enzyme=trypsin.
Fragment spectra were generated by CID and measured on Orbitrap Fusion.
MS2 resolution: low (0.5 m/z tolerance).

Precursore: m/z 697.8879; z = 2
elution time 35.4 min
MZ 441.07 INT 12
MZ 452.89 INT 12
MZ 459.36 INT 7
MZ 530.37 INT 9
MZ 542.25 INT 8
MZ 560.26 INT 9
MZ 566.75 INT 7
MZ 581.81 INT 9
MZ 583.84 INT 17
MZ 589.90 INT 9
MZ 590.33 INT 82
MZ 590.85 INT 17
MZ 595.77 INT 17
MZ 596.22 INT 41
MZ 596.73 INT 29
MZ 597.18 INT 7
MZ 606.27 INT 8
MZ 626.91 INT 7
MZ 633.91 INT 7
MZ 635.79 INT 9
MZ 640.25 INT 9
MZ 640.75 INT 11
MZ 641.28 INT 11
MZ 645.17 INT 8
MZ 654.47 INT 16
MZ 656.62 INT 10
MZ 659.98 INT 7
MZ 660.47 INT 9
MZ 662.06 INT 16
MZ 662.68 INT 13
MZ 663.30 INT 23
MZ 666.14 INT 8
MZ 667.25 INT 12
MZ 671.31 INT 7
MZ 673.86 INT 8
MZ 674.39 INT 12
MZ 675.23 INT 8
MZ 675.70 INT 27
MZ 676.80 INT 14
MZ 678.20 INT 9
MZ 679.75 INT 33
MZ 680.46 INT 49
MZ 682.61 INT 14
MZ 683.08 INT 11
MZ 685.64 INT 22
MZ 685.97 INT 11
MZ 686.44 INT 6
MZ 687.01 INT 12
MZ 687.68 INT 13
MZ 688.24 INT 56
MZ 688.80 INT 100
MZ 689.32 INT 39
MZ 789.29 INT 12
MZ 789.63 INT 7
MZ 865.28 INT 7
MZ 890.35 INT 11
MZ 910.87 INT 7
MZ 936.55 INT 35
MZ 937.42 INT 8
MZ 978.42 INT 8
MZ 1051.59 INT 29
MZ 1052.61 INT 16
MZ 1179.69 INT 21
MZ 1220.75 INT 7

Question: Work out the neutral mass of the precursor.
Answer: It is 1393.761 Da, since (m/z − 1.00728) × 2 gives that value.

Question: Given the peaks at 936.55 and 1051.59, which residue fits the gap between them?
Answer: The separation is 115.04, consistent with aspartate (D) at residue mass 115.03.

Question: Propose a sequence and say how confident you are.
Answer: SKKDFSTAILER (99%)

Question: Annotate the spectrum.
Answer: 688.80 -> p-H2O++ | 590.33 -> y10++ | 936.55 -> y8 | 1051.59 -> y9 | 1179.69 -> y10 | 1052.61 -> y9 M+1 | 654.47 -> y11++ | 789.29 -> y7 | 530.37 -> y4 | 978.42 -> b9 | 937.42 -> y8 M+1 | 606.27 -> b5 | 1220.75 -> b11 | 865.28 -> b8 | 459.36 -> b4

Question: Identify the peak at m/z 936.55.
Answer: m/z 936.55 represents y8, namely the last 8 residues (FSTAILER), charge 1+.